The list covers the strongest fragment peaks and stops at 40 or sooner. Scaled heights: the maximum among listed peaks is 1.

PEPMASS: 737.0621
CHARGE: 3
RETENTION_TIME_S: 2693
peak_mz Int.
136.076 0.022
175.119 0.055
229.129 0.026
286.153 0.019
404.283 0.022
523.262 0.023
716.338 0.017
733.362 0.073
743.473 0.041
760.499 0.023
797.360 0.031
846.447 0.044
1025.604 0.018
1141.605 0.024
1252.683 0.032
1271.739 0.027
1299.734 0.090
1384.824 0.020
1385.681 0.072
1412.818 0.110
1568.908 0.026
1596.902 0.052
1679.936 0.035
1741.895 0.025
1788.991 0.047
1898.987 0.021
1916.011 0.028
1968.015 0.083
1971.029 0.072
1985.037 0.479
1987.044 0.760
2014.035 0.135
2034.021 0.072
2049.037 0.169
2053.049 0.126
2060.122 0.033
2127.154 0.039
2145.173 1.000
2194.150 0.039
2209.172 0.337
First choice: [TMTpro]-VLSRPNAQELPSM[Oxidation]YQR (prob. 0.90)
Elemental formula: C89[13C]7H158N26[15N]2O29S
Monoisotopic mass: 2208.1646 Da
Precursor error: -0.0 ppm
Intensity explained: 27%
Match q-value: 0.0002
Source protein: Prohibitin-2 (Phb2, Q5XIH7)
Observed mass: 2208.164 Da
Order not shown by the fragments: L2-R4, P5-E9, P11-S12, M13-Q15
Fragment ions: 136.076 = Imm-Y, 175.119 = y1, 286.153 = y2-NH3, 404.283 = b1, 716.338 = y12-H2O²⁺, 733.362 = y6-CH4SO, 743.473 = b4-NH3, 760.499 = b4, 797.360 = y6, 846.447 = y7-CH4SO, 1025.604 = b7-NH3, 1271.739 = a9, 1299.734 = b9, 1384.824 = a10, 1385.681 = y12-CH4SO, 1412.818 = b10, 1568.908 = a12, 1596.902 = b12, 1679.936 = b13-CH4SO, 1741.895 = y15-CH4SO, 2209.172 = p

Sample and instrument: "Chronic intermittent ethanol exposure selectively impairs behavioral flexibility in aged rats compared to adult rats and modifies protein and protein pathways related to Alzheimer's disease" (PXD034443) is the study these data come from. Sample origin: Rattus norvegicus. The sample: material: hippocampus; time: aged (70 weeks old at start); tmt mix: ethanol gavage and water gavage rats; fraction: 8. The proteins had been digested by trypsin. These spectra were measured on Q Exactive HF.